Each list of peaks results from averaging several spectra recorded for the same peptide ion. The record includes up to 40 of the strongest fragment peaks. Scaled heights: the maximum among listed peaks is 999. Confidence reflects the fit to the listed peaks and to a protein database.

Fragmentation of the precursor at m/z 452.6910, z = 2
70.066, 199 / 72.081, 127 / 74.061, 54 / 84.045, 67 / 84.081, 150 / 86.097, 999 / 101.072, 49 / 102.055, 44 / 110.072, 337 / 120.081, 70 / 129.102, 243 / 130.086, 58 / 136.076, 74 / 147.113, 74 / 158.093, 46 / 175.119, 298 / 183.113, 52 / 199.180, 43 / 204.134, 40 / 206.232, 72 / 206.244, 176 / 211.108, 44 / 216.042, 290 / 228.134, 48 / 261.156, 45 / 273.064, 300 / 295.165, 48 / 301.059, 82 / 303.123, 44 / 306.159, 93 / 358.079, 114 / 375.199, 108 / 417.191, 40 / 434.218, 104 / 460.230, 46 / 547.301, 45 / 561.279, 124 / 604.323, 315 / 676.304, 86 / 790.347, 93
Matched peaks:
ion	m/z
y1	175.12
y2	306.16
y3	434.22
y4	547.30
y5	604.32
b2	301.06
b3	358.08
y1-NH3	158.09
y3-NH3	417.19
a2	273.06
imm. Q-NH3	84.05
imm. L/I	86.10
imm. Q	101.07
imm. Y	136.08
imm. Y(ph)	216.04
Match: GY(ph)GLQMR
Probability: 0.99
Next best: none
PTMs: phosphorylation on Y2 | Chemical formula: C35H58N11O13PS | Calculated mass: 903.3674 Da | Intensity explained: 55% | Bonds covered: 5 of 6 | Protein: UPF0304 protein YfbU (yfbU, P0A8W8) | Position in protein: 39-45 | Residues whose order the peaks leave open: G1-Y2

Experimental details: Organism of origin: Escherichia coli. The spectra were recorded with HCD fragmentation.